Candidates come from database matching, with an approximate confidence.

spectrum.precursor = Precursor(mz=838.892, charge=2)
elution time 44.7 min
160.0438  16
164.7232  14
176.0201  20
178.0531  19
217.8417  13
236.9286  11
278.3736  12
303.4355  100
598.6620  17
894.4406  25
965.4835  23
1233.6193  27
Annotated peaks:
y8: 894.4406
y9: 965.4835
y12: 1233.6193
Sequence: NTGGGGPGNASGGYINQR
Confidence in the match: toss-up
Also possible: none close
Measured neutral mass: 1675.769 Da

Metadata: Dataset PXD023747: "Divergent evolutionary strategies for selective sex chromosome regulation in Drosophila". This one is from Drosophila virilis. The study asks how the dosage compensation complex selects X-chromosome binding sites in Drosophila virilis compared with D. melanogaster. FLAG-tagged virilis MSL2 was affinity-purified and its interacting proteins identified by label-free mass spectrometry against FLAG-only control pull-downs, with 4 biological replicates each. The sample: treatment: FLAG pull-down of MSL2vir-FLAG; extract: anti-FLAG affinity purification, on-bead tryptic digest. Digestion: trypsin. The peptide ions were fragmented by HCD; the mass spectrometer was Q Exactive HF.